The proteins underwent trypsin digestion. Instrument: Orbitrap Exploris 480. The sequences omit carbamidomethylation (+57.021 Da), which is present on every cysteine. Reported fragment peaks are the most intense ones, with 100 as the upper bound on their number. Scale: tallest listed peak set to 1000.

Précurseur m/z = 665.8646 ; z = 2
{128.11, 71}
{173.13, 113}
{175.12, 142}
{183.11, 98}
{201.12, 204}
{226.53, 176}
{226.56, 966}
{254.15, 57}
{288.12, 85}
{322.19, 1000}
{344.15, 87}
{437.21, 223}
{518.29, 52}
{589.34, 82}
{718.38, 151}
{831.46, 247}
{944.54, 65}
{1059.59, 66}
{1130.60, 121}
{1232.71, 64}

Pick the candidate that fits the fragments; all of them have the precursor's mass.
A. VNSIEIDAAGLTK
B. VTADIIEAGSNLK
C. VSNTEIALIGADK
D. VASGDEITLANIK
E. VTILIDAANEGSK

Answer: B, VTADIIEAGSNLK.

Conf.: almost certain, 99%
Marked peaks: 173.13 -> a2; 183.11 -> b2-H2O; 201.12 -> b2; 254.15 -> b3-H2O; 518.29 -> y5; 589.34 -> y6; 718.38 -> y7; 831.46 -> y8; 944.54 -> y9; 1059.59 -> y10; 1130.60 -> y11